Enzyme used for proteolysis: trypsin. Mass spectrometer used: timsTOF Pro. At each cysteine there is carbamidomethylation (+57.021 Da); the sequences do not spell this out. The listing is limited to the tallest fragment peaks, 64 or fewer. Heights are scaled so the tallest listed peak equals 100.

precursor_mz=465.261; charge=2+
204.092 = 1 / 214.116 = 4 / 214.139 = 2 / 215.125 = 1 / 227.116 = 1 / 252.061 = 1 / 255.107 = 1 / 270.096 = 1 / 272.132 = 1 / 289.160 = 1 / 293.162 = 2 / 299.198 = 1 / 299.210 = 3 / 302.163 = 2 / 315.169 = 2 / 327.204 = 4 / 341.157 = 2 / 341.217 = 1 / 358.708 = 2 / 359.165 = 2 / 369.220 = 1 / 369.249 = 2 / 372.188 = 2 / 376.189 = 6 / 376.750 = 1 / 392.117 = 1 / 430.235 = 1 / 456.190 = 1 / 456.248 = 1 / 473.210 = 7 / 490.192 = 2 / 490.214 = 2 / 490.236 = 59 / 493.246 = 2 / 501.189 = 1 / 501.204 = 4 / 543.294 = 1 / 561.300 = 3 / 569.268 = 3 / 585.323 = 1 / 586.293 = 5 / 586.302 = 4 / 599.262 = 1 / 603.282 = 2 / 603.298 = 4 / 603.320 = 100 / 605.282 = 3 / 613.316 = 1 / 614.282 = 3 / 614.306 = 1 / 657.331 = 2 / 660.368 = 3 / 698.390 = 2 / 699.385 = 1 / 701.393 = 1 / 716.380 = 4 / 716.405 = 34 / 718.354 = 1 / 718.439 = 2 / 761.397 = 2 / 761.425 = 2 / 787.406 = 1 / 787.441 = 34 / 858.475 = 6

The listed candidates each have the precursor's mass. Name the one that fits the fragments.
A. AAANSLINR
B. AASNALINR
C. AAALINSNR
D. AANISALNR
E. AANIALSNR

C, i.e. AAALINSNR. b and y ions that find a matching peak: 6 for A, 3 for B, 11 for C, 3 for D and 4 for E.

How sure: 0.99
Marked peaks: y2 (289.160); y3 (376.189); y4 (490.236); y5 (603.320); y5^2 (302.163); y6 (716.405); y6^2 (358.708); y7 (787.441); y8 (858.475); b3 (214.116); b4 (327.204); y2-NH3 (272.132); y3-NH3 (359.165); y4-NH3 (473.210); y5-NH3 (586.293); y5-H2O^2 (293.162); y6-H2O (698.390); y6-NH3 (699.385); a4 (299.210); precursor-H2O^2 (456.248); LIN internal (341.217); AALI internal (369.249)